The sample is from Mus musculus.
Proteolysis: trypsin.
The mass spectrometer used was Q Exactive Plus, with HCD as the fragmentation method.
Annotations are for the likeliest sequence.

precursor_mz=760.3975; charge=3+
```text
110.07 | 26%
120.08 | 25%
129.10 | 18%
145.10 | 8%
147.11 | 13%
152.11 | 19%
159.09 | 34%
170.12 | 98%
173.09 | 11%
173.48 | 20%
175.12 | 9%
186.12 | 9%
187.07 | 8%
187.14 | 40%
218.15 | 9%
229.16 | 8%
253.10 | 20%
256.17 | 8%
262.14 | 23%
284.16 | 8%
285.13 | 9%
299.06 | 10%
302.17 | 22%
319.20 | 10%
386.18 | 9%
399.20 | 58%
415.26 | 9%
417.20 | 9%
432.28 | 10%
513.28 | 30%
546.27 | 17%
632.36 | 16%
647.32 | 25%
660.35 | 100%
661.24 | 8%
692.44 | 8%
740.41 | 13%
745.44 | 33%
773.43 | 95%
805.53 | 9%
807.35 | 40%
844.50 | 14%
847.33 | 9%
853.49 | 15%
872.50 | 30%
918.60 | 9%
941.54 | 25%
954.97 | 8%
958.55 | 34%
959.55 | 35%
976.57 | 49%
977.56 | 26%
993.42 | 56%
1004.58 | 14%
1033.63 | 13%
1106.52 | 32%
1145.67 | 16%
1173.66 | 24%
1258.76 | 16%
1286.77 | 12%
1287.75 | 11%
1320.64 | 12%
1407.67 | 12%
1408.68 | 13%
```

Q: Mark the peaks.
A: [(147.11, "y1 +K"), (262.14, "y2 +D"), (399.20, "y3 +H"), (546.27, "y4 +F"), (647.32, "y5 +T"), (807.35, "y6 +C[Carbamidomethyl]"), (993.42, "y7 +W"), (1106.52, "y8 +L"), (1320.64, "y9 +K[hydroxyisobutyryl]"), (1407.67, "y10 +S"), (513.28, "b4"), (660.35, "b5 +F"), (773.43, "b6 +I"), (872.50, "b7 +V"), (1173.66, "b9 +SK[hydroxyisobutyryl]"), (1286.77, "b10 +L"), (129.10, "y1-H2O"), (632.36, "a5"), (745.44, "a6"), (844.50, "a7"), (1145.67, "a9"), (1258.76, "a10"), (253.10, "int(HD)"), (284.16, "int(SK[hydroxyisobutyryl]-H2O)"), (285.13, "int(FH)"), (302.17, "int(SK[hydroxyisobutyryl])"), (386.18, "int(TFH)"), (415.26, "int(SK[hydroxyisobutyryl]L)"), (110.07, "imm H"), (120.08, "imm F"), (159.09, "imm W"), (1408.68, "y10+i")]

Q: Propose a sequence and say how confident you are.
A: RQDLFIVSK[hydroxyisobutyryl]LWC[Carbamidomethyl]TFHDK [strong]

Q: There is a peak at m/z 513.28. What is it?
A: At m/z 513.28: b4, corresponding to the first 4 residues (RQDL), charge 1+.